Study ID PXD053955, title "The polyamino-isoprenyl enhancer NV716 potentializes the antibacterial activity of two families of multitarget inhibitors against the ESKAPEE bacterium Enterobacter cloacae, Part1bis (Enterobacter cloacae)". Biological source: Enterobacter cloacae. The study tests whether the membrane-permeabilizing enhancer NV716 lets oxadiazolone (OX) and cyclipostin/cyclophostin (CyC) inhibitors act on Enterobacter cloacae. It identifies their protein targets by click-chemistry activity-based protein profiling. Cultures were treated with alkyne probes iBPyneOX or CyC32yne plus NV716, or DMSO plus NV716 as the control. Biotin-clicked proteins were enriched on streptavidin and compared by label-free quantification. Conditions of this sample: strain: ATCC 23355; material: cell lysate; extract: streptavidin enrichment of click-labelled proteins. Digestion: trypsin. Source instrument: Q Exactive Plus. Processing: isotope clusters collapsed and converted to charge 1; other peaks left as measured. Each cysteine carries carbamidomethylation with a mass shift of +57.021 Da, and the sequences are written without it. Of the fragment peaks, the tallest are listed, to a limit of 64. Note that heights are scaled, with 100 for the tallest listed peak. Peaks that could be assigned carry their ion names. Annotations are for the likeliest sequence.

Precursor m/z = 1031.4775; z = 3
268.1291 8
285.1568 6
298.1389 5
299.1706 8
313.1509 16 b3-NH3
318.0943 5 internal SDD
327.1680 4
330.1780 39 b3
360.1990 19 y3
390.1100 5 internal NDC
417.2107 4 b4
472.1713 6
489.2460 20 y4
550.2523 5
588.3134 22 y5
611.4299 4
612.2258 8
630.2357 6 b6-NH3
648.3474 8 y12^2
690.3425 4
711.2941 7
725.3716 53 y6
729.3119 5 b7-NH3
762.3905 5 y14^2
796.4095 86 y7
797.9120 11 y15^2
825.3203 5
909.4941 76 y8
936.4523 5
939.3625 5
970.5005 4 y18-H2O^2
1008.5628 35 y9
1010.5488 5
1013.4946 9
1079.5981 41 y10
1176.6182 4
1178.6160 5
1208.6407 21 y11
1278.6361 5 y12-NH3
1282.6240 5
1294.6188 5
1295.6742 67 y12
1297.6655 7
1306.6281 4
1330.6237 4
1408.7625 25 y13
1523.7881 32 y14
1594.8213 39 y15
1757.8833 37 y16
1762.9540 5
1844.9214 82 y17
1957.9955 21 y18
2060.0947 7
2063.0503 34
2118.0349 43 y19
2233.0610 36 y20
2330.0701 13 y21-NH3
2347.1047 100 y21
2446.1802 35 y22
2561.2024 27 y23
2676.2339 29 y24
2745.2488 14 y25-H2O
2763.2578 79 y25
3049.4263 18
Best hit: SAK[+43.0058]SDDVNDCLSYADISEAVIAHVEGQR (probable)
PTMs: carbamylation on K3
Elemental formula: C127H202N38O50S
Precursor mass error: -1.5 ppm
Explained intensity: 86%
Cleavages seen: 23 of 27
Protein: 7,8-dihydroneopterin aldolase (folB, A0A7H8UE74)
Location: 41-68
Taxon: Enterobacter cloacae